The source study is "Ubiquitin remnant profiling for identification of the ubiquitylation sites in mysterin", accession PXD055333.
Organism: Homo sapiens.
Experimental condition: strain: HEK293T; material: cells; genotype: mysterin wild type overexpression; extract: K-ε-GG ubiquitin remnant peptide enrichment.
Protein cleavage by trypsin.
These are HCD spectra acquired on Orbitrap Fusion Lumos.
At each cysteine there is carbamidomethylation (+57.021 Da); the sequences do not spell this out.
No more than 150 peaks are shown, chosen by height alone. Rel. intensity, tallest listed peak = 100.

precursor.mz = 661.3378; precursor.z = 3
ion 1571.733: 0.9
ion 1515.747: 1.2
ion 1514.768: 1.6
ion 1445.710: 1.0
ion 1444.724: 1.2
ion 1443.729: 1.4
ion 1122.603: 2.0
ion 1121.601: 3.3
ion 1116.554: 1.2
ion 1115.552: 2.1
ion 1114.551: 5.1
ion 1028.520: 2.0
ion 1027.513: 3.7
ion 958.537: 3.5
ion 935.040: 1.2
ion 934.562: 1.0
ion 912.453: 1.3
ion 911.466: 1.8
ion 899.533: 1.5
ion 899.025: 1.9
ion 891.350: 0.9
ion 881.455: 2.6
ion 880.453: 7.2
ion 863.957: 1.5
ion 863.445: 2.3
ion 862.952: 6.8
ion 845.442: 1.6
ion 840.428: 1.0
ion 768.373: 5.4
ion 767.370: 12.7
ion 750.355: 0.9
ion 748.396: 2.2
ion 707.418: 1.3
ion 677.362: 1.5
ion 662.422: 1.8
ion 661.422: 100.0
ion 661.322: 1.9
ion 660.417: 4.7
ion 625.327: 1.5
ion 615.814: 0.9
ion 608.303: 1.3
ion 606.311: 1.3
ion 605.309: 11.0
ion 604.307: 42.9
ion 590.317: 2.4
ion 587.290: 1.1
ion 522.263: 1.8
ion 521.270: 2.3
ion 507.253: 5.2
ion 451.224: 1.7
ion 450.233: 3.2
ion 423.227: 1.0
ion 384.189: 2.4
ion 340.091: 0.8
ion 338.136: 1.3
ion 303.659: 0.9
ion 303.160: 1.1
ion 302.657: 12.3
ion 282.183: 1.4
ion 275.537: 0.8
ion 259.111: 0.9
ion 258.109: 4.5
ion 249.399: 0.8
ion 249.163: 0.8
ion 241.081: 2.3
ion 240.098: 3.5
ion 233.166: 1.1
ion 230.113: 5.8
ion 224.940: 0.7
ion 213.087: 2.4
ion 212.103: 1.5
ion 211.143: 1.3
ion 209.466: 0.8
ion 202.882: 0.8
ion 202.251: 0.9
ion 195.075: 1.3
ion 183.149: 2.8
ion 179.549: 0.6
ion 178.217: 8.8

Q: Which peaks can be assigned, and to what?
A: y4 450.233 | y5 +G 507.253 | y6 +P 604.307 | y6++ 302.657 | y7 +Y 767.370 | y7++ 384.189 | y8 +L 880.453 | y9 +F 1027.513 | y10 +S 1114.551 | y12 +SK(+114.04) 1443.729 | y13 +A 1514.768 | y15++ +PI 862.952 | b2 +QE 258.109 | b2-H2O 240.098 | b2-NH3 241.081 | b3-NH3 338.136 | b4-NH3 451.224 | b5-H2O 521.270 | b5-NH3 522.263 | b6-H2O 608.303 | b13-NH3 1515.747 | a2 230.113 | internal PI-CO 183.149 | internal PI 211.143 | internal PIA 282.183 | b2 iso1 259.111 | y6++ iso1 303.160 | y6++ iso2 303.659 | y6 iso1 605.309 | y6 iso2 606.311 | y7 iso1 768.373 | y8 iso1 881.455 | y9 iso1 1028.520 | y10 iso1 1115.552 | y10 iso2 1116.554 | y12 iso1 1444.724

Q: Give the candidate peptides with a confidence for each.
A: QEPIASK(+114.04)SFLYPGSSTR (near certain)

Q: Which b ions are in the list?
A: b2.

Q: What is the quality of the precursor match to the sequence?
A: Calculated m/z 661.3374 implies an error of +0.5 ppm.

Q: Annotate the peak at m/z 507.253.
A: The peak at m/z 507.253 belongs to y5, i.e. the last 5 residues (GSSTR), charge 1+.

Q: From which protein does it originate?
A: Denticleless protein homolog (DTL, Q9NZJ0), residues 254 to 270.